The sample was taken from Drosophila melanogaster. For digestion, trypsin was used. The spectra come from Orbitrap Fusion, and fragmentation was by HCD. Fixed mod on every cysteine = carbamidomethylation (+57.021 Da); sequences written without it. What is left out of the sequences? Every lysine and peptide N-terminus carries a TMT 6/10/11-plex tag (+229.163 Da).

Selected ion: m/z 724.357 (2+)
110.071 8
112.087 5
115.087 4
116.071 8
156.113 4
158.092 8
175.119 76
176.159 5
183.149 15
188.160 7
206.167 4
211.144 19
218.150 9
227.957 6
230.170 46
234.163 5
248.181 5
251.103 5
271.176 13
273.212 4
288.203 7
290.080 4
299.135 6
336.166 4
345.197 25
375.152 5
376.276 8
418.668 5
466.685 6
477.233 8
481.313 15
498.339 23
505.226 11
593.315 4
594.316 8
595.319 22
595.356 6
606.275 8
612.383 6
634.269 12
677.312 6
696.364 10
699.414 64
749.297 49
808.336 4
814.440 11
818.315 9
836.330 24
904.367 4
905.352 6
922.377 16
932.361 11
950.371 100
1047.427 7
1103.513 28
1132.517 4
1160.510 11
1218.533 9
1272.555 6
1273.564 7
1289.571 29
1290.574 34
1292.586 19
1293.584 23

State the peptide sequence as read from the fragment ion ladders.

In neutral form, the 2+ precursor at m/z 724.357 has a mass of 1446.699 Da.

Reading from the C-terminal end, the y series starts at water plus a proton (19.018):
y1 175.119: +156.101 = R
y2 288.203: +113.084 = L/I
y4 498.339: +210.136 = a gap that could be L/I + P
y5 612.383: +114.044 = N
y6 699.414: +87.031 = S
y7 814.440: +115.026 = D
y9 1103.513: +289.073 = a gap that could be C(+57.02) + E
From the last y ion to the whole peptide (MH+): 344.19 = D with the terminal +229.16

b ladder (N-terminus first), start = proton (1.007):
b1 345.197: +344.190 = D with the terminal +229.16
b2 505.226: +160.029 = C(+57.02)
b3 634.269: +129.043 = E
b4 749.297: +115.028 = D
b5 836.330: +87.033 = S
b6 950.371: +114.041 = N
b7 1047.427: +97.056 = P
b8 1160.510: +113.083 = L/I
Difference between MH+ less water and the last b ion: 269.19 = a gap that could be L/I + R

The matched sequence, DCEDSNPLIR, has a theoretical mass of 1446.698 Da. The steps do not tell L from I, so the letters chosen there are not shown by the ladders.

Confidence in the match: 99%
Peak annotations: [(112.087, "immonium R-NH3"), (158.092, "y1-NH3"), (175.119, "y1"), (183.149, "int PL-CO"), (211.144, "int PL"), (230.170, "whole tag"), (271.176, "y2-NH3"), (288.203, "y2"), (290.080, "int CE"), (299.135, "int SNP"), (345.197, "b1"), (477.233, "a2"), (481.313, "y4-NH3"), (498.339, "y4"), (505.226, "b2"), (595.356, "y5-NH3"), (606.275, "a3"), (612.383, "y5"), (634.269, "b3"), (699.414, "y6"), (749.297, "b4"), (808.336, "a5"), (814.440, "y7"), (818.315, "b5-H2O"), (836.330, "b5"), (922.377, "a6"), (932.361, "b6-H2O"), (950.371, "b6"), (1047.427, "b7"), (1103.513, "y9"), (1132.517, "a8"), (1160.510, "b8")]